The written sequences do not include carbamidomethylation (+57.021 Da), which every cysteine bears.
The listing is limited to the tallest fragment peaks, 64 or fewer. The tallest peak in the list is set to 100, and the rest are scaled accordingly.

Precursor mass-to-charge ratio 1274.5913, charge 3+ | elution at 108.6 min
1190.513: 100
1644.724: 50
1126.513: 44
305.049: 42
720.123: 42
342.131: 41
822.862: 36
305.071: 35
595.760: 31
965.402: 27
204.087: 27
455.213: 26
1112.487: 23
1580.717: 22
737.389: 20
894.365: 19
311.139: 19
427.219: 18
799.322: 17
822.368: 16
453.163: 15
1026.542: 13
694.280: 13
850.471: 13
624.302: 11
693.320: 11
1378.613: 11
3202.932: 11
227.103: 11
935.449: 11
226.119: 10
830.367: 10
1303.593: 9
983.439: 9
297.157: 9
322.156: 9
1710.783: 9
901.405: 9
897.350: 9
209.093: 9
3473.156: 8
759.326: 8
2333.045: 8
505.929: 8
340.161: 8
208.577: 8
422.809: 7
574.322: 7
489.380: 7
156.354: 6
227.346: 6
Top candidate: YFLAELLSEPNQTENDALEPEDLPQAAEQDEM[Oxidation]R (90%)
PTMs: oxidation on M32; Error: +6.8 ppm; Explained intensity: 59%; Cleavages seen: 12 of 32; Source protein: Somatostatin (Sst, P60041); Residues: 51-83
Peak labels:
y2 322.156
y5 694.280
y7 894.365
y8 965.402
y10 1190.513
y10^2+ 595.760
y11 1303.593
y14 1644.724
y14^2+ 822.862
y24^2+ 1378.613
b2 311.139
b5 624.302
b6 737.389
b7 850.471
y6-CH4SO 759.326
y7-CH4SO 830.367
y8-CH4SO 901.405
y10-CH4SO 1126.513
y14-CH4SO 1580.717
int. PQA 297.157
int. PNQ 340.161
int. PED 342.131
int. LSEP 427.219
int. PEDL 455.213

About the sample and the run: Sample species: Mus musculus. Conditions of this sample: material: cerebrospinal fluid. Proteins were proteolysed with trypsin. The instrument in this experiment was Q Exactive HF; ions were fragmented by HCD.